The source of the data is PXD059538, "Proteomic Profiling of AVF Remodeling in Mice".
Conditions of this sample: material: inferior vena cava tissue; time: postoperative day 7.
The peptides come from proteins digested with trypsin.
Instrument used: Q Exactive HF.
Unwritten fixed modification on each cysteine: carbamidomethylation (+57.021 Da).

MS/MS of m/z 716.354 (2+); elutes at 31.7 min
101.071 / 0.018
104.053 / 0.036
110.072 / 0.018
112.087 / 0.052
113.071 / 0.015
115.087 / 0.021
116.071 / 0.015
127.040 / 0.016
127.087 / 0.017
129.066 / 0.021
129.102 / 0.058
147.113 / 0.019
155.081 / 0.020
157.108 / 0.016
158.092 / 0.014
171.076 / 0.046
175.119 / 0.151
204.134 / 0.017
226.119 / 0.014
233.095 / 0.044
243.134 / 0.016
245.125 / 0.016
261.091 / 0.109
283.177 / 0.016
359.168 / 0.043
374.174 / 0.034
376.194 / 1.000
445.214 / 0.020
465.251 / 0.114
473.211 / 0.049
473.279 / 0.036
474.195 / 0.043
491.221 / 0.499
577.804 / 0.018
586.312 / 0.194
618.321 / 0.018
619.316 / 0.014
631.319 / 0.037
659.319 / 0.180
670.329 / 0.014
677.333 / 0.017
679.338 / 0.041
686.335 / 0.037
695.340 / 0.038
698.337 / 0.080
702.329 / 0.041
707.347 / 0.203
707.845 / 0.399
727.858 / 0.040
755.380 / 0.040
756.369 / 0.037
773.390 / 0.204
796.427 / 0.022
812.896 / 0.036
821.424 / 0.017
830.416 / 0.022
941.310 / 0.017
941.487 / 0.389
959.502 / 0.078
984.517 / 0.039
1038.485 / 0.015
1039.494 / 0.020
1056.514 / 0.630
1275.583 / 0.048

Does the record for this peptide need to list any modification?
No.

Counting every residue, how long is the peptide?
13 amino acid residues.

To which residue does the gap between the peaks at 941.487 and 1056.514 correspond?
gap=115.027; residue=aspartate (D); residue mass=115.027

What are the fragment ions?
ion	m/z
y1 +R	175.119
y4 +GGS	376.194
y5 +D	491.221
y6 +K	619.316
y8 +PG	773.390
y9++ +R	465.251
y11++ +LE	586.312
b2 +ME	261.091
b3 +L	374.174
b5 +ER	659.319
b6 +P	756.369
b8 +GK	941.487
b9 +D	1056.514
y1-H2O	157.108
y1-NH3	158.092
y2-NH3	245.125
y4-NH3	359.168
y5-H2O	473.211
y5-NH3	474.195
y8-H2O	755.380
y11-NH3++	577.804
b9-NH3	1039.494
a2	233.095
a5	631.319
prec-H2O++	707.347
prec-NH3++	707.845
int PG-CO	127.087
int PG	155.081
int EL	243.134
int PGK	283.177
imm(M)	104.053
imm(R-NH3)	112.087

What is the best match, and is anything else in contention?
MELERPGKDGGSR
Assignment confidence: 99%
Other candidates: none

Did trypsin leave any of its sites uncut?
Total missed: 1 (after K8).

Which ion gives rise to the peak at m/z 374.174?
The signal at m/z 374.174 corresponds to b3, namely the first 3 residues (MEL), charge 1+.

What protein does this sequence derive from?
Fibrinogen alpha chain (Fga, E9PV24), residues 260 to 272 (shared; other genes: 1).

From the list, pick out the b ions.
b2, b3, b5, b6, b8 and b9.